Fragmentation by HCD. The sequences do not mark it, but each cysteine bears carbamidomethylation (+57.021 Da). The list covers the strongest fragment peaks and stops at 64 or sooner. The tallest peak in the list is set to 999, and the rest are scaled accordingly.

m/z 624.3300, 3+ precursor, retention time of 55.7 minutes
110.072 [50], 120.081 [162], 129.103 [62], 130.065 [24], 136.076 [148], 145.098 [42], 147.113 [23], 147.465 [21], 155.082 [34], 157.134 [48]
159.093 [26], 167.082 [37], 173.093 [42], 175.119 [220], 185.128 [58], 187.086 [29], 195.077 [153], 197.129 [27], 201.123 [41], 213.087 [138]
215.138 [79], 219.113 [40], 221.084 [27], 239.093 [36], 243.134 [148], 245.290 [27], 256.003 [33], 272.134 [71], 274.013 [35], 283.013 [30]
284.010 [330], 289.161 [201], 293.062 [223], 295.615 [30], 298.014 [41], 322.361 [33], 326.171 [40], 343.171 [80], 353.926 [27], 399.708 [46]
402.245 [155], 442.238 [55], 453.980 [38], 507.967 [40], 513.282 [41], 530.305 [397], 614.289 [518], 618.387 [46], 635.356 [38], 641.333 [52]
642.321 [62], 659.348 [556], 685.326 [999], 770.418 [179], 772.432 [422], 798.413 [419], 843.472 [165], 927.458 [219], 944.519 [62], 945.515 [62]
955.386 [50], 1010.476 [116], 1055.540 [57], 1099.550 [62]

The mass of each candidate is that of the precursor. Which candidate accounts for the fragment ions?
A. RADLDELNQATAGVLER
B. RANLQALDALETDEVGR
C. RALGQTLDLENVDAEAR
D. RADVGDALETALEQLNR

Pick D, RADVGDALETALEQLNR.

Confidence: high
Identified fragments: 175.119 = y1; 289.161 = y2; 402.245 = y3; 530.305 = y4; 659.348 = y5; 772.432 = y6; 843.472 = y7; 944.519 = y8; 343.171 = b3; 442.238 = b4; 614.289 = b6; 685.326 = b7; 798.413 = b8; 399.708 = b8 2+; 927.458 = b9; 1099.550 = b11; 272.134 = y2-NH3; 513.282 = y4-NH3; 641.333 = y5-H2O; 642.321 = y5-NH3; 1055.540 = y9-H2O; 1010.476 = b10-H2O; 770.418 = a8; 145.098 = int. TA-CO; 155.082 = int. TA-H2O; 157.134 = int. AL-CO; 173.093 = int. TA; 185.128 = int. AL; 215.138 = int. LE-CO; 243.134 = int. LE; 945.515 = y8 isotope